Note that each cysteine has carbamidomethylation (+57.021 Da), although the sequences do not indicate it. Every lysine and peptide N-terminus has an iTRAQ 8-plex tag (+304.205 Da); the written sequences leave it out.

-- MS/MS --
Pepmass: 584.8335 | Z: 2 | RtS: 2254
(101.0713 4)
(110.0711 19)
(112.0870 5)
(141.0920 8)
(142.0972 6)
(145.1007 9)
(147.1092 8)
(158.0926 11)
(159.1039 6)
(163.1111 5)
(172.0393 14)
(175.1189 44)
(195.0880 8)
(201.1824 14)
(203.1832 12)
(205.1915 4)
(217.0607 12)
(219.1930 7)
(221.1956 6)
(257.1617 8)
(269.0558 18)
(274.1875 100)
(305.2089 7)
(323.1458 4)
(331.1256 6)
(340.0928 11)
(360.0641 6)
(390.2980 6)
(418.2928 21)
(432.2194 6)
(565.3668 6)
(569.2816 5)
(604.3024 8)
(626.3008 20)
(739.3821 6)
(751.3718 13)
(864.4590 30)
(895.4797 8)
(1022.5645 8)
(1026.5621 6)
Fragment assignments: 175.12 (y1+ +R), 274.19 (y2+ +V), 604.30 (y5+ +SQD), 751.37 (y6+ +F), 418.29 (b1+ +L), 565.37 (b2+ +F), 895.48 (b5+ +SQD), 158.09 (y1-NH3+), 257.16 (y2-NH3+), 390.30 (a1+), 331.13 (int. SQD), 101.07 (imm Q), 112.09 (imm R-NH3)
Assignment: LFSQDVR 0.95
Monoisotopic mass: 1167.6555 Da
Error: -2.6 ppm
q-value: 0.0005
Observed mass: 1167.652 Da

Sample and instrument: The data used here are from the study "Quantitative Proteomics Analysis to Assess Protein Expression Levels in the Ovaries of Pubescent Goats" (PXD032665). Species of origin: Capra hircus. Conditions of this sample: strain: Anhui white goat; material: ovary; itraq mix: prepubertal and pubertal ovaries. Enzyme used for proteolysis: trypsin. Instrument: Q Exactive HF.